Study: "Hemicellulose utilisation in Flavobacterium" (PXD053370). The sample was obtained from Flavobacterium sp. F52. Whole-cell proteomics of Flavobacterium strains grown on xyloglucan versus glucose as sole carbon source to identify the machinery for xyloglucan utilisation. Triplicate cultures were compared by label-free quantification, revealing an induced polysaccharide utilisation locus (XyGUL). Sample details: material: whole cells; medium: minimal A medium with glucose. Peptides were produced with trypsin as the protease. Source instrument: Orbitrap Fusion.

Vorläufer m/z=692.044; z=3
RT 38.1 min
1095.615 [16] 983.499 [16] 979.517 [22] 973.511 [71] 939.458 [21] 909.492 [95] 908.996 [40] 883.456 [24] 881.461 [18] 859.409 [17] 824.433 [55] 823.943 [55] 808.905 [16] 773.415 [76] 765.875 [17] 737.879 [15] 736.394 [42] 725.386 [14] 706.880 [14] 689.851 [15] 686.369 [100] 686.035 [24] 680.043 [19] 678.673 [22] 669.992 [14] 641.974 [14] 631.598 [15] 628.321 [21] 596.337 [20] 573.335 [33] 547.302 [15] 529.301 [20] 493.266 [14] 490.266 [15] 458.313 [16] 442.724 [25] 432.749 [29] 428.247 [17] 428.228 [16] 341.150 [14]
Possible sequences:
1. KEGITPQEVIDKYDGIIR (prob. 0.99)
Bonds covered: 10 of 17
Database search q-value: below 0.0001
Neutral mass: 2073.110 Da
Order not fixed by the main ion series: G3-I4, P6-E8, V9-I10, G15-R18
What each peak is: b4+ at 428.247; y7++ at 432.749; y4+ at 458.313; y8++ at 490.266; b5+ at 529.301; y5+ at 573.335; y10++ at 596.337; precursor-H2O+++ at 686.035; precursor-NH3+++ at 686.369; y6+ at 736.394; y13++ at 773.415; b14++ at 808.905; y14++ at 823.943; b8+ at 883.456; y16++ at 908.996; y17++ at 973.511; y8+ at 979.517; b10+ at 1095.615